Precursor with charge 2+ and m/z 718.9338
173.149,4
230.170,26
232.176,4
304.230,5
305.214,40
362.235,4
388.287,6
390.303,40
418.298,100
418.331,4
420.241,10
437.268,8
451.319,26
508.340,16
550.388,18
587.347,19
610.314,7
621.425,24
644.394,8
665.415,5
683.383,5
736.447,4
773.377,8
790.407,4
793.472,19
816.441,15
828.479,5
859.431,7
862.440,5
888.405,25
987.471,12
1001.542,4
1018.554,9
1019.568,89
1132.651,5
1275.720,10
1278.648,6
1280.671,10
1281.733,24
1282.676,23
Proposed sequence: [TMTpro]-LPEGDLGK[TMTpro]
Match confidence: 0.99
Close rivals: none
Modifications: a TMTpro tag on the N-terminus and a TMTpro tag on K8
Monoisotopic mass: 1435.8532 Da
Matched intensity: 58%
Cleavages seen: 6 of 7
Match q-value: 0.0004
Species: Mus musculus
Precursor neutral mass: 1435.853 Da
Order taken from the database: P2-E3
Assignments: 305.214 tag ion, 390.303 a1, 418.298 b1, 451.319 y1, 508.340 y2, 621.425 y3, 644.394 b3, 736.447 y4, 793.472 y5, 816.441 b5, 1019.568 y7

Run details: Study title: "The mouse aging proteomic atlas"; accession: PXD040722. This sample is of Mus musculus origin. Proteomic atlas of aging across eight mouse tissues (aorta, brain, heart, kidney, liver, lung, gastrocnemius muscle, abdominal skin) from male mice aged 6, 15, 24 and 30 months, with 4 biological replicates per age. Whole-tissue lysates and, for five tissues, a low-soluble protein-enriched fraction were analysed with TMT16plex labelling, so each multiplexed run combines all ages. Sample conditions: strain: C57BL/6J; genotype: wild type; mixed in run: ages 6, 15, 24 and 30 months. The digesting enzyme was trypsin. Recorded on Orbitrap Fusion Lumos.